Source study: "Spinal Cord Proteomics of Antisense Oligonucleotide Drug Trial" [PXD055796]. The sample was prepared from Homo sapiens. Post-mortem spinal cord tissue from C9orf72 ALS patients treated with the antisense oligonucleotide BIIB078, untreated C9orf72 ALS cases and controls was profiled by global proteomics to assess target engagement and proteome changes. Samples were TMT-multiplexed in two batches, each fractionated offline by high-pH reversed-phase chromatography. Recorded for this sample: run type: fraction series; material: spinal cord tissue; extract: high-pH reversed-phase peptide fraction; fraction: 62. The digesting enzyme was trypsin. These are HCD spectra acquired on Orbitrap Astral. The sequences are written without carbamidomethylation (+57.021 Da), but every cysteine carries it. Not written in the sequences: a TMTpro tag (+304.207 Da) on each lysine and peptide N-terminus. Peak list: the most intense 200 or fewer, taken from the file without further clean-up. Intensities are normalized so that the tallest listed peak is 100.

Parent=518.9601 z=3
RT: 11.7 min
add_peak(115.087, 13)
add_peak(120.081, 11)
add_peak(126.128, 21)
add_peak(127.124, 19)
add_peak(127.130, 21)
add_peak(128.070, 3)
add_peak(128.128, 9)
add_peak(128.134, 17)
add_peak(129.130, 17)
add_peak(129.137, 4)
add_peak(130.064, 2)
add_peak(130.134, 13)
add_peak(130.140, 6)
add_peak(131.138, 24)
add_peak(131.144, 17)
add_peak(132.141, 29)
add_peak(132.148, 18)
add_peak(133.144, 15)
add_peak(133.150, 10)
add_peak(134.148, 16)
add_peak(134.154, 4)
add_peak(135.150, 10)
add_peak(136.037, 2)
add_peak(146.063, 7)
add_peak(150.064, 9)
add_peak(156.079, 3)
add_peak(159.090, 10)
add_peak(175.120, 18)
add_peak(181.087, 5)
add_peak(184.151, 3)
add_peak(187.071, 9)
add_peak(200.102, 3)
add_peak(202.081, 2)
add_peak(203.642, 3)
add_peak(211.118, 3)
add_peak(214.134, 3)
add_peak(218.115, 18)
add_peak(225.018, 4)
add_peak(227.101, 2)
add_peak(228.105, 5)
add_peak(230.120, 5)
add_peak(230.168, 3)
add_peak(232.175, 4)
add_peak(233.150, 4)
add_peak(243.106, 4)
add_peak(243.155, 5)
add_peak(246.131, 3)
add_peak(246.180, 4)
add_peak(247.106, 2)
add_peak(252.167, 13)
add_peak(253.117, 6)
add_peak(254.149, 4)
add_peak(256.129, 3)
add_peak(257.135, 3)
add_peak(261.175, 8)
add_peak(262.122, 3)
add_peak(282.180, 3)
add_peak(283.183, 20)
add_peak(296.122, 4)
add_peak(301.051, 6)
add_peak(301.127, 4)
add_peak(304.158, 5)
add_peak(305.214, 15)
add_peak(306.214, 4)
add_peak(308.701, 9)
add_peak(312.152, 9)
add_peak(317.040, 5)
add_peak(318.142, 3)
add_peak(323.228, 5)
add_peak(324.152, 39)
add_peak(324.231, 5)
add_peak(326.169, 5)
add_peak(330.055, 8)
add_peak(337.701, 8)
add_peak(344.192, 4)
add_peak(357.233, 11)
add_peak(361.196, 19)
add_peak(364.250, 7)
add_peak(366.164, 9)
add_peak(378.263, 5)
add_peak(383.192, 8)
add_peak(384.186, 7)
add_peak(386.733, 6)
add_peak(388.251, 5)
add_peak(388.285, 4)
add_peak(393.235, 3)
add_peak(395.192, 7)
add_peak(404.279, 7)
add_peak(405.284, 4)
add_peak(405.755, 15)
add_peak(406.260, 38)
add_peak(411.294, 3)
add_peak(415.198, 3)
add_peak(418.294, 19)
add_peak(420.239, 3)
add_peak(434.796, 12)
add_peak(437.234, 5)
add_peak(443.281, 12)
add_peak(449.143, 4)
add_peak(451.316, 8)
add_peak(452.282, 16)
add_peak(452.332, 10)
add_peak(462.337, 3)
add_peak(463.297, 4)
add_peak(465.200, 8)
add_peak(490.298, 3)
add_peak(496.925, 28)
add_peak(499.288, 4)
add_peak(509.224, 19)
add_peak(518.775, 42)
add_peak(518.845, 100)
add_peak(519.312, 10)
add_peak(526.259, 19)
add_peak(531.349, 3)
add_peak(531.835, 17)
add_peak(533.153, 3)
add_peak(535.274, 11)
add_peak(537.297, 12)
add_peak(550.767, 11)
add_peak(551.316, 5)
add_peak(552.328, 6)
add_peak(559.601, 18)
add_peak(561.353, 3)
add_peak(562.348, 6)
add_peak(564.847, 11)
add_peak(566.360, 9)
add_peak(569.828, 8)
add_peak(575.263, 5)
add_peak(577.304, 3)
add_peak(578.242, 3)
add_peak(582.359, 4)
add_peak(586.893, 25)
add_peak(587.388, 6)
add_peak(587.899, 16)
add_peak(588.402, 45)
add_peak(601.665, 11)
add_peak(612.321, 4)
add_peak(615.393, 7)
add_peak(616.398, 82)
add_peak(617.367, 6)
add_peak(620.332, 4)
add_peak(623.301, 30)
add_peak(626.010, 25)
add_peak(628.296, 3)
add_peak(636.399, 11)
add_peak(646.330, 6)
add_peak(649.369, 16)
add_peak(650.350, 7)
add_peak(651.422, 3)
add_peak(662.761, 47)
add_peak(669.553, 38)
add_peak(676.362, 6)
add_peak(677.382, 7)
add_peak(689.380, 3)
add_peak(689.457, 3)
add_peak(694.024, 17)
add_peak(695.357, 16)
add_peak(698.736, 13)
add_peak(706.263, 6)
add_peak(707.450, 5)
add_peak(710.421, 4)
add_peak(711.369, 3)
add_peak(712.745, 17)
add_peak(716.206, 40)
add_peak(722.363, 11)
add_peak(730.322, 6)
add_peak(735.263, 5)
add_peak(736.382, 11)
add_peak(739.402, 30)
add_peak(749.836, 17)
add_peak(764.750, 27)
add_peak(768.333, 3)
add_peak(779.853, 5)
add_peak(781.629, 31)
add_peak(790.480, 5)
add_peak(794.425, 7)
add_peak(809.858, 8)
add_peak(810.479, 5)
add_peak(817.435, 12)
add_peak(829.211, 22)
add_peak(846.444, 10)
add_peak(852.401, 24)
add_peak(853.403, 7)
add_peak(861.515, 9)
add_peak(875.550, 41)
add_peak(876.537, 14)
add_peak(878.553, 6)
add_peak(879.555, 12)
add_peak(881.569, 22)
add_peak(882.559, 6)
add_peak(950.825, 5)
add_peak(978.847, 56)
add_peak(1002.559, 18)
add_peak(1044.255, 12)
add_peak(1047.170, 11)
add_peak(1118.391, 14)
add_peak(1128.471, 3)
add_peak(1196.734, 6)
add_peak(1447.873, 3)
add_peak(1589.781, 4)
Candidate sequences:
1. TPLPPELADVQA	good, 90%
Formula: C64[13C]7H116N14[15N]2O22 | Matched intensity: 21% | Cleavages seen: 3 of 11 | Protein: Zinc finger protein 706 (ZNF706, Q9Y5V0) | Location: 65-76 | Protein's organism: Homo sapiens | Order not shown by the fragments: P2-L3, P4-V10, Q11-A12
Annotated peaks: y2 at 218.115, b1 at 406.260, b3 at 616.398, y2-18 at 200.102, a1 at 378.263, a3 at 588.402, cleaved tag at 305.214, reporter ion at 126.128, reporter ion at 127.124, reporter ion at 127.130, reporter ion at 128.128, reporter ion at 128.134, reporter ion at 129.130, reporter ion at 129.137, reporter ion at 130.134, reporter ion at 130.140, reporter ion at 131.138, reporter ion at 131.144, reporter ion at 132.141, reporter ion at 132.148, reporter ion at 133.144, reporter ion at 133.150, reporter ion at 134.148, reporter ion at 134.154, reporter ion at 135.150, cleaved tag isotope at 306.214